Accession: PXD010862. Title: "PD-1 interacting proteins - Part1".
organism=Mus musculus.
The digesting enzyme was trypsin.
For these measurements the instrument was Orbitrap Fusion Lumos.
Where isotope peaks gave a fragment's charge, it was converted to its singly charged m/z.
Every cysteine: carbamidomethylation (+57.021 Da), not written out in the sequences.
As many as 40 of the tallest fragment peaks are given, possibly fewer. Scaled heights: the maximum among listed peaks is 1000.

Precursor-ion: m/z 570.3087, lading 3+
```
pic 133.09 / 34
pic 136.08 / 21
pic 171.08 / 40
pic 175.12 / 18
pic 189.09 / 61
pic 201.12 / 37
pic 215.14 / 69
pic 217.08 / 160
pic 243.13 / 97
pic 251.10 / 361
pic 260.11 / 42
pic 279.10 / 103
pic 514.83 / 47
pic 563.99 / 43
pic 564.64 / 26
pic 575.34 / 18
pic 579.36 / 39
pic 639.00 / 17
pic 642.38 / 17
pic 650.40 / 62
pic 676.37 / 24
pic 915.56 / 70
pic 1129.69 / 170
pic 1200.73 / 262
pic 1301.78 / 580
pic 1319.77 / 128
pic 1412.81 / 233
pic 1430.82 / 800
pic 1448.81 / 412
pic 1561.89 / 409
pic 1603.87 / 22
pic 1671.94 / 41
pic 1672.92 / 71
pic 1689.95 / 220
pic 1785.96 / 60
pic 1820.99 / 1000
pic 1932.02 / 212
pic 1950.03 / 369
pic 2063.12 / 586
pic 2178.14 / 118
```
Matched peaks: 175.12 is y1, 915.56 is y8, 514.83 is y9++, 1129.69 is y10, 1200.73 is y11, 1301.78 is y12, 1430.82 is y13, 279.10 is b2, 642.38 is y12-H2O++, 1412.81 is y13-H2O, 251.10 is a2, 136.08 is Imm-Y
Candidate sequences:
#1 DYETATLSDIKALIR (firm)
Chemical formula: C75H125N19O26
Calculated mass: 1707.9043 Da
Error: -0.0 ppm
Backbone bonds with an ion: 7 of 14
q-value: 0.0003
Protein: Alpha-actinin-4 (Actn4, P57780)
Protein positions: 441-455
Organism: Mus musculus
Observed mass: 1707.904 Da
Order not shown by the fragments: D1-Y2, S8-I14